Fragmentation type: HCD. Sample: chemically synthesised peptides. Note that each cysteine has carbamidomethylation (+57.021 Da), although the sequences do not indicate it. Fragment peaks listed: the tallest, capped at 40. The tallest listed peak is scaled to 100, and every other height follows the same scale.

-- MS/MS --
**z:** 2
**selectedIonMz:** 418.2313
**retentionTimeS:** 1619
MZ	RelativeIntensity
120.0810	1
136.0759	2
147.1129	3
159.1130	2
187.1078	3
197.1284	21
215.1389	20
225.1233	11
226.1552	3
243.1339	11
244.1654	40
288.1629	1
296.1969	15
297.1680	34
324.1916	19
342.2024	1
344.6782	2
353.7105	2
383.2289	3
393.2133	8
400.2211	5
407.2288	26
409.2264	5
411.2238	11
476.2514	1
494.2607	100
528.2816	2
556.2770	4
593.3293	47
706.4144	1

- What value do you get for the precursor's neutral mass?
  The value is 834.448 Da, the product of (m/z − 1.00728) and 2.

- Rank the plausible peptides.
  {"ELVSYPK": 0.99}

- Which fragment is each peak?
  Y immonium: 136.0759
y1: 147.1129
internal VS-28: 159.1130
internal VS: 187.1078
a2: 215.1389
b2-18: 225.1233
y2-18: 226.1552
b2: 243.1339
y2: 244.1654
y5-18^2+: 288.1629
y5^2+: 297.1680
b3-18: 324.1916
b3: 342.2024
y6^2+: 353.7105
y3: 407.2288
precursor-18^2+: 409.2264
b4-18: 411.2238
y4-18: 476.2514
y4: 494.2607
y5: 593.3293
y6: 706.4144